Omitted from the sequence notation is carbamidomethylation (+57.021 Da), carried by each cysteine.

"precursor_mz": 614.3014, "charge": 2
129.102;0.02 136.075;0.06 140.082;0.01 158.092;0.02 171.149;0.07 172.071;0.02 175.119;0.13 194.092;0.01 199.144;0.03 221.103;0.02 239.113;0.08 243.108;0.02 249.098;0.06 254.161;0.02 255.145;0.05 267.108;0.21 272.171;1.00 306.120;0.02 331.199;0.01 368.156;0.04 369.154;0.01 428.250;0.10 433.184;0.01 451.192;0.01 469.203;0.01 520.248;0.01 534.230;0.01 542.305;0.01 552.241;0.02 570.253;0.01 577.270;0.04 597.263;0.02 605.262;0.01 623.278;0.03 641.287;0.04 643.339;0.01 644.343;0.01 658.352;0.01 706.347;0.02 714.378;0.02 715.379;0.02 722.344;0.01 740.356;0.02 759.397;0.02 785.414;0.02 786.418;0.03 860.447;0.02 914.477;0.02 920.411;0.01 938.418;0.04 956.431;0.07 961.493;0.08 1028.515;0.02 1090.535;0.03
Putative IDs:
#1 HETTTAVTDPR, very high
Mods: none; Error: -0.7 ppm; Backbone bonds with an ion: 9 of 10; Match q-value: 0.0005; Source protein: Angiomotin-like protein 2 (AMOTL2, Q9Y2J4); Neutral mass: 1226.588 Da
Peak labels: 158.092 = y1-17; 175.119 = y1; 239.113 = a2; 249.098 = b2-18; 254.161 = y2-18; 255.145 = y2-17; 267.108 = b2; 272.171 = y2; 368.156 = b3; 451.192 = b4-18; 469.203 = b4; 552.241 = b5-18; 570.253 = b5; 623.278 = b6-18; 641.287 = b6; 658.352 = y6; 722.344 = b7-18; 740.356 = b7; 759.397 = y7; 860.447 = y8; 938.418 = b9-18; 956.431 = b9; 961.493 = y9; 1090.535 = y10

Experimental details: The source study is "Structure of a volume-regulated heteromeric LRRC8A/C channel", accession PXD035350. The study covers Homo sapiens and Mus musculus. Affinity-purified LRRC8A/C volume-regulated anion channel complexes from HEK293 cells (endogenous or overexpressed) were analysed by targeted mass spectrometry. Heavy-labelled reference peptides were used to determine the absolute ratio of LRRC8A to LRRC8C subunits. Cleavage enzyme: trypsin. Instrument of acquisition: Orbitrap Exploris 480.